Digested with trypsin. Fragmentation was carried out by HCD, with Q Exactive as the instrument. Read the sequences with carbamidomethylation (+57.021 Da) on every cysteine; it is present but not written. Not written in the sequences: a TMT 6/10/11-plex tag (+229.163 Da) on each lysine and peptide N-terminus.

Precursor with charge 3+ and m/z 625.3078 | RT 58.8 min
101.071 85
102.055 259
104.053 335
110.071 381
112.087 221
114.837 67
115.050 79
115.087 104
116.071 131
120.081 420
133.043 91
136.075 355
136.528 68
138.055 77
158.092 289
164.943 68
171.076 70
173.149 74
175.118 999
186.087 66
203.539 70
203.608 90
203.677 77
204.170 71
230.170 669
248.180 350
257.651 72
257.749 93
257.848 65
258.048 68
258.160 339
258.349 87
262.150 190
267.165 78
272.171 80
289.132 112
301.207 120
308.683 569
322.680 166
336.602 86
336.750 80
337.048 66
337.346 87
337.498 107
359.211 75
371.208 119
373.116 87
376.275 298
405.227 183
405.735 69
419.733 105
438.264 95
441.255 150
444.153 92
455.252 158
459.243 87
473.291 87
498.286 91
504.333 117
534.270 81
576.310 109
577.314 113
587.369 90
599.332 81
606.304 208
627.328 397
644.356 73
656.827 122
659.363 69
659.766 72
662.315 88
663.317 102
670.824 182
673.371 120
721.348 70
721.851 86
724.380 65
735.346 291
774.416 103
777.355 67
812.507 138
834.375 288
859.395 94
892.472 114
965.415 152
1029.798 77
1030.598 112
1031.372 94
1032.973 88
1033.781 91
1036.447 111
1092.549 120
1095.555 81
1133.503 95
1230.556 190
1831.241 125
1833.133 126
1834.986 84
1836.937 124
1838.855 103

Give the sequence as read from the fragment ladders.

The neutral mass is 1872.902 Da for the 3+ precursor at m/z 625.3078.

Reading from the C-terminal end, the y series starts at water plus a proton (19.018):
y1 175.118: +156.100 = R
y3 405.227: +230.109 = a gap that may be E + T, or M + V (this step gives no order)
y4 534.270: +129.043 = E
y5 663.317: +129.047 = E
y6 777.355: +114.038 = N
y7 834.375: +57.020 = G
y8 965.415: +131.040 = M
y9 1036.447: +71.032 = A
y10 1133.503: +97.056 = P
y11 1230.556: +97.053 = P
Taking the last y ion from MH+ leaves 643.35 = a gap, not read here

We read the b series from the N-terminus, starting from a proton (1.007):
b1 359.211: +358.204 = E with the terminal +229.16
b3 644.356: +285.145 = a gap that may be E + R, or V + W (this step gives no order)

Sequence with mass gaps: E[285.145 Da]PPAMGNEE[230.109 Da]R.

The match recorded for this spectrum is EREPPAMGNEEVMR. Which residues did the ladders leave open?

The gap of 285.145 is RE, calculated 285.144.
The gap of 230.109 is VM, calculated 230.109.
Whole peptide: calculated 1872.903 Da, measured 1872.902.

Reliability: high
Peak labels:
175.118 y(1)
405.227 y(3)
534.270 y(4)
663.317 y(5)
777.355 y(6)
834.375 y(7)
965.415 y(8)
1036.447 y(9)
1133.503 y(10)
1230.556 y(11)
359.211 b(1)
258.160 b(2)^2+
644.356 b(3)
322.680 b(3)^2+
371.208 b(4)^2+
419.733 b(5)^2+
455.252 b(6)^2+
606.304 b(9)^2+
670.824 b(10)^2+
735.346 b(11)^2+
158.092 y(1)-17
289.132 y(2)-17
498.286 b(2)-17
627.328 b(3)-17
724.380 b(4)-17
892.472 b(6)-17
662.315 b(10)-17^2+
102.055 imm(E)
104.053 imm(M)
112.087 imm(R-17)
230.170 cleaved tag